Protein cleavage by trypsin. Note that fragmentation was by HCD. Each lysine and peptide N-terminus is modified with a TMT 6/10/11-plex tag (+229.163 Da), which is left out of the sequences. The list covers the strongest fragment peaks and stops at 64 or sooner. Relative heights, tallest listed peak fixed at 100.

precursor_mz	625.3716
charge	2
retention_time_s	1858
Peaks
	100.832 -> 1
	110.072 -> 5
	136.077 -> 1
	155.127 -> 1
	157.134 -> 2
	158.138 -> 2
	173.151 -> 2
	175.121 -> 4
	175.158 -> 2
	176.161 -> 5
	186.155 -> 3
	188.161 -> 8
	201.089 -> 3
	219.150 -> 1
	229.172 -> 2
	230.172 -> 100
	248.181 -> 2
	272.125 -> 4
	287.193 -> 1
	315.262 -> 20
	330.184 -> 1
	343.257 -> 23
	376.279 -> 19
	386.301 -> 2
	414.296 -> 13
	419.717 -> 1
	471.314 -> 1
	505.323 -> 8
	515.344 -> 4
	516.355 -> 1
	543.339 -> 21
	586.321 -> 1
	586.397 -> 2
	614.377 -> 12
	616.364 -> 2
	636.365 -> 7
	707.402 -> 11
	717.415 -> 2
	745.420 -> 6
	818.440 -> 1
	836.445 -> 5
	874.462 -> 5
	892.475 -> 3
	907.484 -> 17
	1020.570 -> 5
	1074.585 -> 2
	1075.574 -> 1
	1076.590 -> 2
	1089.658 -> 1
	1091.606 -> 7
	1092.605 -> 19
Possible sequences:
- IAEAMEK (high)
Formula: C49[13C]8H98N10[15N]2O16S | Error: +10.6 ppm | Share of listed intensity explained: 75% | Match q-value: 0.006 | Measured neutral mass: 1248.729 Da | Residues whose order the peaks leave open: none
Ions assigned:
| m/z | ion |
|---|---|
| 230.172 | intact tag |
| 343.257 | b1 |
| 543.339 | b3 |
| 315.262 | a1 |
| 376.279 | y1 |
| 907.484 | y6 |
| 414.296 | b2 |
| 614.377 | b4 |
| 707.402 | y4 |
| 505.323 | y2 |
| 636.365 | y3 |
| 745.420 | b5 |
| 836.445 | y5 |
| 874.462 | b6 |
| 515.344 | a3 |
| 272.125 | int. AEA |
| 201.089 | int. AE |
| 386.301 | a2 |
| 616.364 | p-H2O^2+ |
| 818.440 | y5-H2O |